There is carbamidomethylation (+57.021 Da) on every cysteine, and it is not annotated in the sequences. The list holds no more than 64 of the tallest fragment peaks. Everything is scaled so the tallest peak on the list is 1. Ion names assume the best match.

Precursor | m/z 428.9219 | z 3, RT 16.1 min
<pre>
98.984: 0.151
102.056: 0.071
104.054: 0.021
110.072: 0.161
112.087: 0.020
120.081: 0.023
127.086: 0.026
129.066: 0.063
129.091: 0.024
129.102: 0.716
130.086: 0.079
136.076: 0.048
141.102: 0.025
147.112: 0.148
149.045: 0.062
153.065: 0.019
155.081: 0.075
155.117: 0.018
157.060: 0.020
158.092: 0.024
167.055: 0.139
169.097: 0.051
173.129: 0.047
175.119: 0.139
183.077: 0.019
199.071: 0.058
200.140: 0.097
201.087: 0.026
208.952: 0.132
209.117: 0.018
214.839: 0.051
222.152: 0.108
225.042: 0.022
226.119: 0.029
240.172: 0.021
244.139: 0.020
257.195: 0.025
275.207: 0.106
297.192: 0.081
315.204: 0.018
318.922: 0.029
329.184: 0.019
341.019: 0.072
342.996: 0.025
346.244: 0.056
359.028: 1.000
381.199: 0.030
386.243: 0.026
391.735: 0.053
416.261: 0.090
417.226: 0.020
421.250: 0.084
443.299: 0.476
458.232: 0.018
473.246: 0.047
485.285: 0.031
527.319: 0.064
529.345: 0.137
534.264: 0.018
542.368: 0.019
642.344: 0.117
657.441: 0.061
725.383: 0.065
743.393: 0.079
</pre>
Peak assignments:
| m/z | ion |
|---|---|
| 147.112 | y1 |
| 275.207 | y2 |
| 346.244 | y3 |
| 443.299 | y4 |
| 222.152 | y4 2+ |
| 542.368 | y5 |
| 200.140 | b2 |
| 329.184 | b3 |
| 527.319 | b5 |
| 642.344 | b6 |
| 743.393 | b7 |
| 129.102 | y1-H2O |
| 130.086 | y1-NH3 |
| 257.195 | y2-H2O |
| 725.383 | b7-H2O |
| 297.192 | internal-PAK |
| 102.056 | Imm-E |
First choice: KAEVVDTVPAKK
Assignment confidence: 0.99
Modified residues: none | Error: -0.8 ppm | Bond coverage: 9 of 11 | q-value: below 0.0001 | Protein match: FHA domain-containing protein (DPMN_065973, A0A9D3YWY0) | Location: 1721-1732 | Residues the ladder does not order: K1-A2

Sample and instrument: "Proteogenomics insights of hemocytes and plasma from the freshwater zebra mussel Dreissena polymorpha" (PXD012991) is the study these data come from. The sample analysed here came from Dreissena polymorpha. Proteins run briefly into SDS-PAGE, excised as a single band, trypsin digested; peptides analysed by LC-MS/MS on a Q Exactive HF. The digest was prepared with trypsin.